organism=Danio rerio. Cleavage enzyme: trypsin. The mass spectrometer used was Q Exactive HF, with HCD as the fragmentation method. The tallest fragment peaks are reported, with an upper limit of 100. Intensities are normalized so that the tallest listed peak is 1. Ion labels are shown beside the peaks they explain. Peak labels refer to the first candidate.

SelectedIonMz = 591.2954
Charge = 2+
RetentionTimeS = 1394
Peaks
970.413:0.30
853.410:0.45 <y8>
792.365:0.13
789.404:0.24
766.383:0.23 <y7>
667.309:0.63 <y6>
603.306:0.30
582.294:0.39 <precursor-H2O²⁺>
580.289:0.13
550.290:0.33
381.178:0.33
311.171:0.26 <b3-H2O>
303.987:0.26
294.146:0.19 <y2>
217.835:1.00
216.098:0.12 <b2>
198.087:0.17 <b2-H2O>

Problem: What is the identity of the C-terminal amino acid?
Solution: Lysine [K].

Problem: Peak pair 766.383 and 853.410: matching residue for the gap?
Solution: The difference is 87.027, which corresponds to serine (S), residue mass 87.032.

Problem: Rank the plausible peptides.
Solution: QSISVSSAQM(ox)K (almost certain)

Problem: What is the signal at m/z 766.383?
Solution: The peak at m/z 766.383 is assigned to y7, which represents the last 7 residues (VSSAQMK), charge 1+.

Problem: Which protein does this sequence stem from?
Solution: Carbonic anhydrase (ca2, A0A8M1PBD2), residues 213 to 223.

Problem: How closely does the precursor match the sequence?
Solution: Error +0.4 ppm vs. calculated m/z 591.2952.